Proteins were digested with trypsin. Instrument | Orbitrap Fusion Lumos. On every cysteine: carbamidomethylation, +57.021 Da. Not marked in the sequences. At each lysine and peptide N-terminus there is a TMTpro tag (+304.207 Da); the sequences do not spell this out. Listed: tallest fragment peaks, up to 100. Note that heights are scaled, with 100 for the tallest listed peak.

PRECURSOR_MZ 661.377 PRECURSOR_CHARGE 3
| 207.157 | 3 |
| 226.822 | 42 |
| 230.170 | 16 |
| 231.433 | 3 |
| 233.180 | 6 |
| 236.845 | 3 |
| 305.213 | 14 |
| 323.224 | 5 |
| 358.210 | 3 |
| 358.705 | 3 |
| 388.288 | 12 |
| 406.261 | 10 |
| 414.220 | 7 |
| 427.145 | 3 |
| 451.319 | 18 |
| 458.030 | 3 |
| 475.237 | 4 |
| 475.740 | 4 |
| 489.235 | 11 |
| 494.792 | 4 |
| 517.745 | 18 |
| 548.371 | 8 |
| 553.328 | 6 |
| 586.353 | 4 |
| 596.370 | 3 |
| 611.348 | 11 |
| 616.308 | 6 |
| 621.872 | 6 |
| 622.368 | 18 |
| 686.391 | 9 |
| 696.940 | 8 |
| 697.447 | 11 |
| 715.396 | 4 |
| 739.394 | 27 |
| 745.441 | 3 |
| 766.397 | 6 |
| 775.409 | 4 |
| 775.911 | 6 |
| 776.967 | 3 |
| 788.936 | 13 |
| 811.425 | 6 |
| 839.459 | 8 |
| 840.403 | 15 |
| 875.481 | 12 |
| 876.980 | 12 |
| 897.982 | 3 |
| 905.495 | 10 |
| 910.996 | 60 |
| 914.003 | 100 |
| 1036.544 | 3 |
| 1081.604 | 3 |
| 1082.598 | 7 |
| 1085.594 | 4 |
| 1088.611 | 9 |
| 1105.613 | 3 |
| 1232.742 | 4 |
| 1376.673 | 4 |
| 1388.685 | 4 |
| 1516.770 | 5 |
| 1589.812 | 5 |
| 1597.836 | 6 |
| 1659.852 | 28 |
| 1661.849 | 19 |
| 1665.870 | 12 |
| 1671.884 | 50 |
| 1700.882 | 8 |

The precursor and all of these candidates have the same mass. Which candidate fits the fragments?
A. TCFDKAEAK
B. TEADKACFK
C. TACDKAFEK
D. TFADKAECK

Select D (TFADKAECK).

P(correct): 0.99
Peak identities: 451.319 (y1), 611.348 (y2), 811.425 (y4), 622.368 (y5^2+), 715.396 (y7^2+), 788.936 (y8^2+), 406.261 (b1), 553.328 (b2), 739.394 (b4), 586.353 (b5^2+), 621.872 (b6^2+), 686.391 (b7^2+), 766.397 (b8^2+), 596.370 (a3), 305.213 (intact tag)